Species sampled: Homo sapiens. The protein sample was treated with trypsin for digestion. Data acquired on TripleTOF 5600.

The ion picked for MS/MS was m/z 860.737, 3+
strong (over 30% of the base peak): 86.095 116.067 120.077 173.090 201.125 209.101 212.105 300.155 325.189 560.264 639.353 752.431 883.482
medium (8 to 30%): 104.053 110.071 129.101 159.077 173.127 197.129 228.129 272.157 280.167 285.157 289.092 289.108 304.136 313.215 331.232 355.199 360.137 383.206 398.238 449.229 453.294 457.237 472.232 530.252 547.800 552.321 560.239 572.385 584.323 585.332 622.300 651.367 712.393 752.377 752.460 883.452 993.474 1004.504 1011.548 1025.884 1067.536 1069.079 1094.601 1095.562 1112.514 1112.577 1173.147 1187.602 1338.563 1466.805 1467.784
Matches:
#1 SLAC[Carbamidomethyl]QPISFSGFGAEDDDLGGLGLGP, probability 60%
#2 another sequence or form, probability 40%
Labelled peaks: 86.10 [Imm-L/I]; 116.07 [y1]; 120.08 [Imm-F]; 173.09 [y2]; 173.13 [a2]; 201.13 [b2]; 272.16 [b3]; 560.24 [b5]; 752.38 [b7-H2O]; 1004.50 [b9]